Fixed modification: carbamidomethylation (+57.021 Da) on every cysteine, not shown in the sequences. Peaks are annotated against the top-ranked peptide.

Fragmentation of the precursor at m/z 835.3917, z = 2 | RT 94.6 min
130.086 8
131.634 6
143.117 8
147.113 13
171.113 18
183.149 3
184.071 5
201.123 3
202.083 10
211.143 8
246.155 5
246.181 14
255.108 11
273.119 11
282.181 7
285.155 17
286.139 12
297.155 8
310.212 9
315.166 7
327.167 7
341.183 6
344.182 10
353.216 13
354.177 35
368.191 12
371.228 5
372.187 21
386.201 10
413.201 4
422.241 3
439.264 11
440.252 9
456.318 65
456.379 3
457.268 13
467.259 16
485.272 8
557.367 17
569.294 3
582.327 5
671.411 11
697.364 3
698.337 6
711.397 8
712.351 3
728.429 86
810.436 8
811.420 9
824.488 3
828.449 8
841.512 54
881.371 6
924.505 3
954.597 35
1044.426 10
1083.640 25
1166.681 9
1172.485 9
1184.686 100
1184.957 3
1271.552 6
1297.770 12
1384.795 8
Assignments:
246.16 y2 +AR
881.37 y7
1044.43 y8 +Y
1172.49 y9 +Q
1271.55 y10 +V
171.11 b2 +IG
286.14 b3 +D
143.12 a2
Proposed peptide: IGDLVQYFEEDDAR - probable, 90%
Molecular formula: C73H108N18O27 | Mass error: +3.4 ppm | Backbone bonds with an ion: 7 of 13 | Source protein: HTH-type transcriptional regulator MntR (mntR, P54512) | Location: 113-126 | Species: Bacillus subtilis | Precursor neutral mass: 1668.769 Da | Order taken from the database: I1-G2, F8-D12, A13-R14
Another precursor seems to contribute: VANSITELIGNTPIVK [z=2] - y1 147.11, y2 246.18, b3 285.16, b4 372.19, y4 456.32, b5 485.27, y5 557.37, y6 671.41, y7 728.43, b8 828.45, y8 841.51, y9 954.60, y10 1083.64, y11 1184.69, y12 1297.77, y13 1384.80

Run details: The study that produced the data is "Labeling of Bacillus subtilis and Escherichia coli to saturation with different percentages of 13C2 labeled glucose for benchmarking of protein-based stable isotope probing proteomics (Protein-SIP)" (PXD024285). Species in the dataset: Escherichia coli and Bacillus subtilis subsp. subtilis 6051-HGW. Benchmark for protein-based stable isotope probing: Escherichia coli and Bacillus subtilis pure cultures were grown to saturation labeling with glucose in which 0 to 10% was replaced by single-carbon labeled 13C2 glucose (eight levels, triplicate cultures). Proteomes were measured to test algorithms estimating 13C content of peptides. The digest was prepared with trypsin. Instrument: Q Exactive Plus; fragmentation: HCD.